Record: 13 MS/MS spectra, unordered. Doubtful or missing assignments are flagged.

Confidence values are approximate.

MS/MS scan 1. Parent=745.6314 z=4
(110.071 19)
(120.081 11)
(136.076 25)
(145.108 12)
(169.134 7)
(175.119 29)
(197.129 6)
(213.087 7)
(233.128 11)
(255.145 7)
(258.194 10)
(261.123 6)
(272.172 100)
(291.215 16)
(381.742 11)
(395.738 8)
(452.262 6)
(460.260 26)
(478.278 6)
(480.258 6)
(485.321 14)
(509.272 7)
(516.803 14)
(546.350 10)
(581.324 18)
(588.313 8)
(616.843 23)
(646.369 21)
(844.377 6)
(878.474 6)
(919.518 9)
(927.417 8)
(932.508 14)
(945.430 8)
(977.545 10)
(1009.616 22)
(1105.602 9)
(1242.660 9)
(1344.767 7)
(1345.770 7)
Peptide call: (itraq4)-K(itraq4)EPFELEAFYTNLHEVPYPDPR, 90%
Cleavages seen: 8 of 21 | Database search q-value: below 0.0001 | Taxon: Mus musculus
Annotation:
(110.071 19) "imm. H"
(120.081 11) "imm. F"
(136.076 25) "imm. Y"
(145.108 12) "intact tag"
(169.134 7) "internal-VP-CO"
(175.119 29) "y1"
(197.129 6) "internal-VP"
(213.087 7) "internal-PD"
(233.128 11) "internal-PY-CO"
(255.145 7) "y2-NH3"
(258.194 10) "n/a"
(261.123 6) "internal-PY"
(272.172 100) "y2"
(291.215 16) "n/a"
(381.742 11) "n/a"
(395.738 8) "b4++"
(452.262 6) "n/a"
(460.260 26) "b5++"
(478.278 6) "n/a"
(480.258 6) "n/a"
(485.321 14) "n/a"
(509.272 7) "n/a"
(516.803 14) "b6++"
(546.350 10) "b2"
(581.324 18) "b7++"
(588.313 8) "n/a"
(616.843 23) "b8++"
(646.369 21) "n/a"
(844.377 6) "n/a"
(878.474 6) "n/a"
(919.518 9) "b5"
(927.417 8) "n/a"
(932.508 14) "n/a"
(945.430 8) "n/a"
(977.545 10) "n/a"
(1009.616 22) "n/a"
(1105.602 9) "n/a"
(1242.660 9) "n/a"
(1344.767 7) "n/a"
(1345.770 7) "n/a"

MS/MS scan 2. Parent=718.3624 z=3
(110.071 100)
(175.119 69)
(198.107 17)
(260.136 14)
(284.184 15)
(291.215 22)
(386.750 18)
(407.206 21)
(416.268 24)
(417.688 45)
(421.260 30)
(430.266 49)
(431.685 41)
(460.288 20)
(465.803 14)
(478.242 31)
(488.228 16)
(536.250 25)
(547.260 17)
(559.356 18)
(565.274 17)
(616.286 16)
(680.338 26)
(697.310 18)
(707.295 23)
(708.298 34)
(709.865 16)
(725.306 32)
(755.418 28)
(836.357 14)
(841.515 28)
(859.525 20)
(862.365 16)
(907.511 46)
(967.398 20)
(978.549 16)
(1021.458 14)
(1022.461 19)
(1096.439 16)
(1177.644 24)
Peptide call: (itraq4)-K(itraq4)IQGGSVVEMQGDEMTR, 90%
Cleavages seen: 9 of 16 | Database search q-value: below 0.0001 | Taxon: Mus musculus
Annotation:
(110.071 100) "n/a"
(175.119 69) "y1"
(198.107 17) "n/a"
(260.136 14) "n/a"
(284.184 15) "n/a"
(291.215 22) "n/a"
(386.750 18) "b5++"
(407.206 21) "y3"
(416.268 24) "n/a"
(417.688 45) "n/a"
(421.260 30) "b6-H2O++"
(430.266 49) "b6++"
(431.685 41) "n/a"
(460.288 20) "n/a"
(465.803 14) "n/a"
(478.242 31) "n/a"
(488.228 16) "n/a"
(536.250 25) "y4"
(547.260 17) "n/a"
(559.356 18) "n/a"
(565.274 17) "n/a"
(616.286 16) "n/a"
(680.338 26) "n/a"
(697.310 18) "n/a"
(707.295 23) "n/a"
(708.298 34) "y6"
(709.865 16) "n/a"
(725.306 32) "n/a"
(755.418 28) "n/a"
(836.357 14) "y7"
(841.515 28) "b6-H2O"
(859.525 20) "b6"
(862.365 16) "n/a"
(907.511 46) "n/a"
(967.398 20) "y8"
(978.549 16) "n/a"
(1021.458 14) "n/a"
(1022.461 19) "n/a"
(1096.439 16) "y9"
(1177.644 24) "n/a"
Probably mixed in: (itraq4)-DFASC(cam)HLAQAPNHVVVSR (3+), giving 460.288 -> y4 | 478.242 -> b3 | 559.356 -> y5 | 565.274 -> b4 | 725.306 -> b5 | 862.365 -> b6 | 907.511 -> y8 | 978.549 -> y9 | 1177.644 -> y11

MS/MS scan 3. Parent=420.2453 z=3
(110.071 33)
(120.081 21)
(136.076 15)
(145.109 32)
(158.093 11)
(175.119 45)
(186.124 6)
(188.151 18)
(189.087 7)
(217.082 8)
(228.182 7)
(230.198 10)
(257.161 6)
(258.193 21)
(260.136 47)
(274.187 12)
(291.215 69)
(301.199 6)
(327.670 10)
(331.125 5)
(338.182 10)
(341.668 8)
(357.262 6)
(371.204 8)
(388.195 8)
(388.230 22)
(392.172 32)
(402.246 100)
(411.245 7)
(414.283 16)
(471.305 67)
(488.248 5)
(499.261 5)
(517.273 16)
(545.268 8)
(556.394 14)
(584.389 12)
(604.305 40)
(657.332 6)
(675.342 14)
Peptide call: (itraq4)-LVGGLASENVR, 99%
Cleavages seen: 10 of 10 | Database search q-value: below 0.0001 | Taxon: Mus musculus
Annotation:
(110.071 33) "n/a"
(120.081 21) "n/a"
(136.076 15) "n/a"
(145.109 32) "intact tag"
(158.093 11) "y1-NH3"
(175.119 45) "y1"
(186.124 6) "n/a"
(188.151 18) "n/a"
(189.087 7) "n/a"
(217.082 8) "n/a"
(228.182 7) "n/a"
(230.198 10) "a1"
(257.161 6) "y2-NH3"
(258.193 21) "b1"
(260.136 47) "n/a"
(274.187 12) "y2"
(291.215 69) "n/a"
(301.199 6) "n/a"
(327.670 10) "n/a"
(331.125 5) "internal-SEN"
(338.182 10) "n/a"
(341.668 8) "n/a"
(357.262 6) "b2"
(371.204 8) "y3-NH3"
(388.195 8) "n/a"
(388.230 22) "y3"
(392.172 32) "n/a"
(402.246 100) "n/a"
(411.245 7) "n/a"
(414.283 16) "b3"
(471.305 67) "b4"
(488.248 5) "n/a"
(499.261 5) "y4-H2O"
(517.273 16) "y4"
(545.268 8) "n/a"
(556.394 14) "a5"
(584.389 12) "b5"
(604.305 40) "y5"
(657.332 6) "y6-H2O"
(675.342 14) "y6"

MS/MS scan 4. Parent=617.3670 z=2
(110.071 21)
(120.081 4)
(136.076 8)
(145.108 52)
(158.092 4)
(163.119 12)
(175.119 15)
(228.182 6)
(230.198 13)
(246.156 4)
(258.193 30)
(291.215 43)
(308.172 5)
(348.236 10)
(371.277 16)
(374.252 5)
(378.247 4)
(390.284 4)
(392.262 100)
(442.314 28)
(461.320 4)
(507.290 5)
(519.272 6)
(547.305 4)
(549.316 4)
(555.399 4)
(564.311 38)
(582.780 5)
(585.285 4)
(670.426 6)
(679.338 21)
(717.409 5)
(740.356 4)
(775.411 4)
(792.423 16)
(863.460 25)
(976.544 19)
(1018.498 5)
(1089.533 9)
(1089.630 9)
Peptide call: (itraq4)-IIALDGDTK(itraq4), 99%
Cleavages seen: 8 of 8 | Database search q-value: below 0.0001 | Taxon: Mus musculus
Annotation:
(110.071 21) "n/a"
(120.081 4) "n/a"
(136.076 8) "n/a"
(145.108 52) "intact tag"
(158.092 4) "n/a"
(163.119 12) "n/a"
(175.119 15) "n/a"
(228.182 6) "n/a"
(230.198 13) "a1"
(246.156 4) "n/a"
(258.193 30) "b1"
(291.215 43) "y1"
(308.172 5) "n/a"
(348.236 10) "n/a"
(371.277 16) "b2"
(374.252 5) "y2-H2O"
(378.247 4) "n/a"
(390.284 4) "n/a"
(392.262 100) "y2"
(442.314 28) "b3"
(461.320 4) "n/a"
(507.290 5) "y3"
(519.272 6) "n/a"
(547.305 4) "n/a"
(549.316 4) "n/a"
(555.399 4) "b4"
(564.311 38) "y4"
(582.780 5) "n/a"
(585.285 4) "n/a"
(670.426 6) "b5"
(679.338 21) "y5"
(717.409 5) "n/a"
(740.356 4) "n/a"
(775.411 4) "n/a"
(792.423 16) "y6"
(863.460 25) "y7"
(976.544 19) "y8"
(1018.498 5) "n/a"
(1089.533 9) "n/a"
(1089.630 9) "n/a"

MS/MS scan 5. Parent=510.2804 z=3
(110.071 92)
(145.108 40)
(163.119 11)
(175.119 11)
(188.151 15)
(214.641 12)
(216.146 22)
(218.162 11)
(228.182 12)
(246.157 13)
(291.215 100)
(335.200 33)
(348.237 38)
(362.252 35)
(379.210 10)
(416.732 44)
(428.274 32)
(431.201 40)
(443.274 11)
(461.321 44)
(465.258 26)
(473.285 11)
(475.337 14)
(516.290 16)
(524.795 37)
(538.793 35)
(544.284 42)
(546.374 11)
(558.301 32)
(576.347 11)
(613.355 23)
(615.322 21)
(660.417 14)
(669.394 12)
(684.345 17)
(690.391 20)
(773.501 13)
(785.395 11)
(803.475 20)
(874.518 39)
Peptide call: (itraq4)-DGNLASTLGQHK(itraq4), 99%
Cleavages seen: 6 of 11 | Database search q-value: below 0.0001
Annotation:
(110.071 92) "imm. H"
(145.108 40) "intact tag"
(163.119 11) "n/a"
(175.119 11) "n/a"
(188.151 15) "n/a"
(214.641 12) "y2++"
(216.146 22) "n/a"
(218.162 11) "n/a"
(228.182 12) "n/a"
(246.157 13) "n/a"
(291.215 100) "y1"
(335.200 33) "n/a"
(348.237 38) "n/a"
(362.252 35) "n/a"
(379.210 10) "n/a"
(416.732 44) "n/a"
(428.274 32) "y2"
(431.201 40) "b3"
(443.274 11) "n/a"
(461.321 44) "n/a"
(465.258 26) "n/a"
(473.285 11) "n/a"
(475.337 14) "n/a"
(516.290 16) "a4"
(524.795 37) "n/a"
(538.793 35) "n/a"
(544.284 42) "b4"
(546.374 11) "n/a"
(558.301 32) "n/a"
(576.347 11) "n/a"
(613.355 23) "y4"
(615.322 21) "b5"
(660.417 14) "n/a"
(669.394 12) "n/a"
(684.345 17) "b6-H2O"
(690.391 20) "n/a"
(773.501 13) "n/a"
(785.395 11) "b7-H2O"
(803.475 20) "n/a"
(874.518 39) "n/a"

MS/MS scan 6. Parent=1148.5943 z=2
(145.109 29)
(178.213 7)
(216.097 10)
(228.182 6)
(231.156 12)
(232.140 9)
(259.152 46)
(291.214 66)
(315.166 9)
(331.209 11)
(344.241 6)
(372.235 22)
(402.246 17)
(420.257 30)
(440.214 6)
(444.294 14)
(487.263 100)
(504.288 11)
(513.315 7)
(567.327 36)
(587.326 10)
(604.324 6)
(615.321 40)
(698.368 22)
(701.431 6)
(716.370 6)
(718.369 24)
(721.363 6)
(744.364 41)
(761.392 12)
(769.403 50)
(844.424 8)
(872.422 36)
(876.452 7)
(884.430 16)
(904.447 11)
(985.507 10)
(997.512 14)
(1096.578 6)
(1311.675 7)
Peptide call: (itraq4)-NLDQEQLSQVLDAMFEK(itraq4), 99%
Cleavages seen: 15 of 16 | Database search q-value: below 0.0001 | Taxon: Mus musculus
Annotation:
(145.109 29) "intact tag"
(178.213 7) "n/a"
(216.097 10) "internal-SQ"
(228.182 6) "n/a"
(231.156 12) "a1"
(232.140 9) "n/a"
(259.152 46) "b1"
(291.214 66) "y1"
(315.166 9) "internal-SQV"
(331.209 11) "n/a"
(344.241 6) "a2"
(372.235 22) "b2"
(402.246 17) "y2-H2O"
(420.257 30) "y2"
(440.214 6) "n/a"
(444.294 14) "n/a"
(487.263 100) "b3"
(504.288 11) "n/a"
(513.315 7) "n/a"
(567.327 36) "y3"
(587.326 10) "a4"
(604.324 6) "n/a"
(615.321 40) "b4"
(698.368 22) "y4"
(701.431 6) "n/a"
(716.370 6) "a5"
(718.369 24) "n/a"
(721.363 6) "n/a"
(744.364 41) "b5"
(761.392 12) "n/a"
(769.403 50) "y5"
(844.424 8) "a6"
(872.422 36) "b6"
(876.452 7) "n/a"
(884.430 16) "y6"
(904.447 11) "n/a"
(985.507 10) "b7"
(997.512 14) "y7"
(1096.578 6) "y8"
(1311.675 7) "y10"

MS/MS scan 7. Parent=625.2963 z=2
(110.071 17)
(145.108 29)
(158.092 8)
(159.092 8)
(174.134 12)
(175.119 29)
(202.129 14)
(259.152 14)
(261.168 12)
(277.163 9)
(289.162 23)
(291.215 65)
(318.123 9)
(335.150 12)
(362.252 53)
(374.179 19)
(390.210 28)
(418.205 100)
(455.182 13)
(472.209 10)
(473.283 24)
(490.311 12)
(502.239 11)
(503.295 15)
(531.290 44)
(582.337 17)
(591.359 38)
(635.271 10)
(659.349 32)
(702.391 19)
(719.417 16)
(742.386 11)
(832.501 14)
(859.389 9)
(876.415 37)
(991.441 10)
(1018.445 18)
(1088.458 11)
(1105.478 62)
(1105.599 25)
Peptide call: (itraq4)-SGGGGGGGGSWGGR, 60% / something else, 40%
Annotation:
(110.071 17) "n/a"
(145.108 29) "intact tag"
(158.092 8) "y1-NH3"
(159.092 8) "imm. W"
(174.134 12) "n/a"
(175.119 29) "y1"
(202.129 14) "n/a"
(259.152 14) "n/a"
(261.168 12) "a2"
(277.163 9) "n/a"
(289.162 23) "b2"
(291.215 65) "n/a"
(318.123 9) "n/a"
(335.150 12) "n/a"
(362.252 53) "n/a"
(374.179 19) "n/a"
(390.210 28) "n/a"
(418.205 100) "n/a"
(455.182 13) "n/a"
(472.209 10) "y12-H2O++"
(473.283 24) "n/a"
(490.311 12) "n/a"
(502.239 11) "n/a"
(503.295 15) "n/a"
(531.290 44) "n/a"
(582.337 17) "n/a"
(591.359 38) "n/a"
(635.271 10) "n/a"
(659.349 32) "n/a"
(702.391 19) "n/a"
(719.417 16) "n/a"
(742.386 11) "n/a"
(832.501 14) "n/a"
(859.389 9) "n/a"
(876.415 37) "n/a"
(991.441 10) "n/a"
(1018.445 18) "b12"
(1088.458 11) "n/a"
(1105.478 62) "n/a"
(1105.599 25) "n/a"

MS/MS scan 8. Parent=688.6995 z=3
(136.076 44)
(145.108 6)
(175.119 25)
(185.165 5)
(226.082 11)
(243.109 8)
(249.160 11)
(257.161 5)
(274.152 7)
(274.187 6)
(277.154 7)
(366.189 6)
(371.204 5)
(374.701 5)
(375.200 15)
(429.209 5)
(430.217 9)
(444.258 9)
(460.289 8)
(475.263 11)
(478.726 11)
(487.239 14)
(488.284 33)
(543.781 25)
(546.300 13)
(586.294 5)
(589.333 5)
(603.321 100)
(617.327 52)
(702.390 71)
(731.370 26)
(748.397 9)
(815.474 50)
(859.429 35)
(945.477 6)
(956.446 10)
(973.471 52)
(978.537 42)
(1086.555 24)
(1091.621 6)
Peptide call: (itraq4)-ETLENQNLYLVGASNVR, 99%
Cleavages seen: 15 of 16 | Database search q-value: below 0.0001 | Taxon: Mus musculus
Annotation:
(136.076 44) "imm. Y"
(145.108 6) "intact tag"
(175.119 25) "y1"
(185.165 5) "n/a"
(226.082 11) "n/a"
(243.109 8) "internal-NQ"
(249.160 11) "internal-LY-CO"
(257.161 5) "y2-NH3"
(274.152 7) "b1"
(274.187 6) "y2"
(277.154 7) "internal-LY"
(366.189 6) "n/a"
(371.204 5) "y3-NH3"
(374.701 5) "n/a"
(375.200 15) "b2"
(429.209 5) "n/a"
(430.217 9) "n/a"
(444.258 9) "n/a"
(460.289 8) "a3"
(475.263 11) "y4"
(478.726 11) "n/a"
(487.239 14) "n/a"
(488.284 33) "b3"
(543.781 25) "n/a"
(546.300 13) "y5"
(586.294 5) "y6-NH3"
(589.333 5) "a4"
(603.321 100) "y6"
(617.327 52) "b4"
(702.390 71) "y7"
(731.370 26) "b5"
(748.397 9) "n/a"
(815.474 50) "y8"
(859.429 35) "b6"
(945.477 6) "a7"
(956.446 10) "b7-NH3"
(973.471 52) "b7"
(978.537 42) "y9"
(1086.555 24) "b8"
(1091.621 6) "y10"

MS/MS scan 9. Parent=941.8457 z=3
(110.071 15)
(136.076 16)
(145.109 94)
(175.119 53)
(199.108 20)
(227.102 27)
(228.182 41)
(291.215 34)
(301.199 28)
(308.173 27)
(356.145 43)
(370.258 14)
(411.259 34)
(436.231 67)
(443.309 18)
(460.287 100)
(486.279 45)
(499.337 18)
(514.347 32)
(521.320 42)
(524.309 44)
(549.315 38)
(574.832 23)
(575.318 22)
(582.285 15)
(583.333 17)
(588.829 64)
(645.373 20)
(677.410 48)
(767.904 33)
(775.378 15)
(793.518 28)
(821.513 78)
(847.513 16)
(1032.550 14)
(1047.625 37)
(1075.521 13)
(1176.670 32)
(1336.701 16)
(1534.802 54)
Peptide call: (itraq4)-YAGLK(itraq4)PEELPTC(cam)ESLK(itraq4)DTIAR, 99%
Cleavages seen: 12 of 20 | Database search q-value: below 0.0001 | Taxon: Mus musculus
Annotation:
(110.071 15) "n/a"
(136.076 16) "imm. Y"
(145.109 94) "intact tag"
(175.119 53) "y1"
(199.108 20) "internal-PT"
(227.102 27) "internal-PE"
(228.182 41) "n/a"
(291.215 34) "n/a"
(301.199 28) "n/a"
(308.173 27) "b1"
(356.145 43) "internal-PEE"
(370.258 14) "internal-K(itraq4)P"
(411.259 34) "b5++"
(436.231 67) "b3"
(443.309 18) "internal-GLK(itraq4)"
(460.287 100) "y4"
(486.279 45) "n/a"
(499.337 18) "n/a"
(514.347 32) "internal-AGLK(itraq4)"
(521.320 42) "a4"
(524.309 44) "b7++"
(549.315 38) "b4"
(574.832 23) "n/a"
(575.318 22) "y5"
(582.285 15) "n/a"
(583.333 17) "n/a"
(588.829 64) "b8++"
(645.373 20) "b9++"
(677.410 48) "n/a"
(767.904 33) "y12++"
(775.378 15) "n/a"
(793.518 28) "a5"
(821.513 78) "b5"
(847.513 16) "y6"
(1032.550 14) "n/a"
(1047.625 37) "n/a"
(1075.521 13) "n/a"
(1176.670 32) "n/a"
(1336.701 16) "y10"
(1534.802 54) "y12"

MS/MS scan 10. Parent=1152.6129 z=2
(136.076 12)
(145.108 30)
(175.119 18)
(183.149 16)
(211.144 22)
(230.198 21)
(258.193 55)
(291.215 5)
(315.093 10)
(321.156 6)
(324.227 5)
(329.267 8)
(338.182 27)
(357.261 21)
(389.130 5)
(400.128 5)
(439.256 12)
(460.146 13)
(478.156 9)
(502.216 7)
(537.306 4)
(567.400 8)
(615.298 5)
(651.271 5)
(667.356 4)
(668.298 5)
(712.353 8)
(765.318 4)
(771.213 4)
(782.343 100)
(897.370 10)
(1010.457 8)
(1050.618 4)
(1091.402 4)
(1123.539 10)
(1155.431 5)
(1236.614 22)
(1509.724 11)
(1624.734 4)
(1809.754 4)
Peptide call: (itraq4)-LVPLLDTGDIIIDGGNSEYR, 99%
Cleavages seen: 13 of 19 | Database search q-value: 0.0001 | Taxon: Mus musculus
Annotation:
(136.076 12) "imm. Y"
(145.108 30) "intact tag"
(175.119 18) "y1"
(183.149 16) "internal-PL-CO"
(211.144 22) "internal-PL"
(230.198 21) "a1"
(258.193 55) "b1"
(291.215 5) "n/a"
(315.093 10) "n/a"
(321.156 6) "y2-NH3"
(324.227 5) "internal-PLL"
(329.267 8) "a2"
(338.182 27) "y2"
(357.261 21) "b2"
(389.130 5) "internal-DTGD"
(400.128 5) "n/a"
(439.256 12) "internal-PLLD"
(460.146 13) "n/a"
(478.156 9) "n/a"
(502.216 7) "n/a"
(537.306 4) "n/a"
(567.400 8) "b4"
(615.298 5) "n/a"
(651.271 5) "y5-NH3"
(667.356 4) "n/a"
(668.298 5) "y5"
(712.353 8) "n/a"
(765.318 4) "y7-NH3"
(771.213 4) "n/a"
(782.343 100) "y7"
(897.370 10) "y8"
(1010.457 8) "y9"
(1050.618 4) "n/a"
(1091.402 4) "n/a"
(1123.539 10) "y10"
(1155.431 5) "n/a"
(1236.614 22) "y11"
(1509.724 11) "y14"
(1624.734 4) "y15"
(1809.754 4) "n/a"

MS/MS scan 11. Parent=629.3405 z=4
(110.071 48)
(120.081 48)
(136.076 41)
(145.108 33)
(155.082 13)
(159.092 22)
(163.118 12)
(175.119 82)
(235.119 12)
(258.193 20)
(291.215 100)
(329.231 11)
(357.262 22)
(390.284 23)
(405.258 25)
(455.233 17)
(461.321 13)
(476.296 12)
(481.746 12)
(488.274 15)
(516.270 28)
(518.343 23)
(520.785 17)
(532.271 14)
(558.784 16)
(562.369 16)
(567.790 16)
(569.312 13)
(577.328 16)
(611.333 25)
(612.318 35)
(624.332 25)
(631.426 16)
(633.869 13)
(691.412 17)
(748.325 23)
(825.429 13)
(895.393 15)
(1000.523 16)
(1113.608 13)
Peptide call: (itraq4)-IYFAGEHTALPHGWVETAVK(itraq4), 99%
Cleavages seen: 11 of 19 | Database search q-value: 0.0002 | Taxon: Mus musculus
Annotation:
(110.071 48) "imm. H"
(120.081 48) "imm. F"
(136.076 41) "imm. Y"
(145.108 33) "intact tag"
(155.082 13) "n/a"
(159.092 22) "imm. W"
(163.118 12) "n/a"
(175.119 82) "n/a"
(235.119 12) "internal-PH"
(258.193 20) "b1"
(291.215 100) "y1"
(329.231 11) "n/a"
(357.262 22) "n/a"
(390.284 23) "y2"
(405.258 25) "n/a"
(455.233 17) "n/a"
(461.321 13) "y3"
(476.296 12) "n/a"
(481.746 12) "b7++"
(488.274 15) "n/a"
(516.270 28) "n/a"
(518.343 23) "n/a"
(520.785 17) "n/a"
(532.271 14) "b8++"
(558.784 16) "b9-H2O++"
(562.369 16) "y4"
(567.790 16) "b9++"
(569.312 13) "n/a"
(577.328 16) "n/a"
(611.333 25) "n/a"
(612.318 35) "n/a"
(624.332 25) "b10++"
(631.426 16) "n/a"
(633.869 13) "n/a"
(691.412 17) "y5"
(748.325 23) "n/a"
(825.429 13) "b6"
(895.393 15) "n/a"
(1000.523 16) "n/a"
(1113.608 13) "n/a"

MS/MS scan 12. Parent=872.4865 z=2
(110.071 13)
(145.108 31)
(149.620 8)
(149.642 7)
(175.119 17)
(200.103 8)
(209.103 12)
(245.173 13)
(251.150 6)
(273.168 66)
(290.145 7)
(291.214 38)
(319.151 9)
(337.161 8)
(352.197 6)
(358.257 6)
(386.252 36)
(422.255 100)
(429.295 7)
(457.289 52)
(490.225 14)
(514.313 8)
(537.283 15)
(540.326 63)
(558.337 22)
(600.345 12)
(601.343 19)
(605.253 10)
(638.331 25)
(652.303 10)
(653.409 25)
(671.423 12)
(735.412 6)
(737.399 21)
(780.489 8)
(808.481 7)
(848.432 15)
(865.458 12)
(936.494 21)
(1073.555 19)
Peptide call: (itraq4)-QIATLHAQVTDMK(itraq4), 99%
Cleavages seen: 12 of 12 | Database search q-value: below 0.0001 | Taxon: Mus musculus
Annotation:
(110.071 13) "imm. H"
(145.108 31) "intact tag"
(149.620 8) "n/a"
(149.642 7) "n/a"
(175.119 17) "n/a"
(200.103 8) "internal-AQ"
(209.103 12) "internal-HA"
(245.173 13) "a1"
(251.150 6) "internal-LH"
(273.168 66) "b1"
(290.145 7) "n/a"
(291.214 38) "y1"
(319.151 9) "n/a"
(337.161 8) "internal-HAQ"
(352.197 6) "internal-TLH"
(358.257 6) "a2"
(386.252 36) "b2"
(422.255 100) "y2"
(429.295 7) "a3"
(457.289 52) "b3"
(490.225 14) "n/a"
(514.313 8) "n/a"
(537.283 15) "y3"
(540.326 63) "b4-H2O"
(558.337 22) "b4"
(600.345 12) "n/a"
(601.343 19) "n/a"
(605.253 10) "n/a"
(638.331 25) "y4"
(652.303 10) "n/a"
(653.409 25) "b5-H2O"
(671.423 12) "b5"
(735.412 6) "n/a"
(737.399 21) "y5"
(780.489 8) "a6"
(808.481 7) "b6"
(848.432 15) "y6-NH3"
(865.458 12) "y6"
(936.494 21) "y7"
(1073.555 19) "y8"

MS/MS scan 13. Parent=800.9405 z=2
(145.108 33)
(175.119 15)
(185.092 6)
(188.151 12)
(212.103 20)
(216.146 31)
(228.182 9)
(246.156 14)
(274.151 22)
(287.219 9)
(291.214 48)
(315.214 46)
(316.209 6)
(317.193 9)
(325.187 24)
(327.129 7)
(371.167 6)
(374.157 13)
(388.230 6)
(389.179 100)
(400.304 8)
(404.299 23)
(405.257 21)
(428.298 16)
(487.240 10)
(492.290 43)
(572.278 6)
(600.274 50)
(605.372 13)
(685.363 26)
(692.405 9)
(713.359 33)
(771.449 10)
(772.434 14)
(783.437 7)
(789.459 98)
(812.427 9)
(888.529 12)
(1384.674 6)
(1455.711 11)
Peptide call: (itraq4)-EDPNLVPSISNK(itraq4), 99%
Cleavages seen: 10 of 11 | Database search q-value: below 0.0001
Annotation:
(145.108 33) "intact tag"
(175.119 15) "n/a"
(185.092 6) "internal-PS"
(188.151 12) "n/a"
(212.103 20) "internal-PN"
(216.146 31) "n/a"
(228.182 9) "n/a"
(246.156 14) "a1"
(274.151 22) "b1"
(287.219 9) "n/a"
(291.214 48) "y1"
(315.214 46) "n/a"
(316.209 6) "n/a"
(317.193 9) "n/a"
(325.187 24) "internal-PNL"
(327.129 7) "internal-DPN"
(371.167 6) "b2-H2O"
(374.157 13) "n/a"
(388.230 6) "y2-NH3"
(389.179 100) "b2"
(400.304 8) "n/a"
(404.299 23) "n/a"
(405.257 21) "y2"
(428.298 16) "n/a"
(487.240 10) "n/a"
(492.290 43) "y3"
(572.278 6) "a4"
(600.274 50) "b4"
(605.372 13) "y4"
(685.363 26) "a5"
(692.405 9) "y5"
(713.359 33) "b5"
(771.449 10) "y6-H2O"
(772.434 14) "y6-NH3"
(783.437 7) "n/a"
(789.459 98) "y6"
(812.427 9) "b6"
(888.529 12) "y7"
(1384.674 6) "n/a"
(1455.711 11) "n/a"

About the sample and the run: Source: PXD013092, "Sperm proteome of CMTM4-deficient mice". Taxon: Mus musculus. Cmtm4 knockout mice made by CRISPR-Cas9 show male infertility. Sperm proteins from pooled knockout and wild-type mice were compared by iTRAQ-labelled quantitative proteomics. Experimental condition: material: sperm; itraq mix: Cmtm4 knockout and wild type. Digestion enzyme: trypsin. The data come from Q Exactive.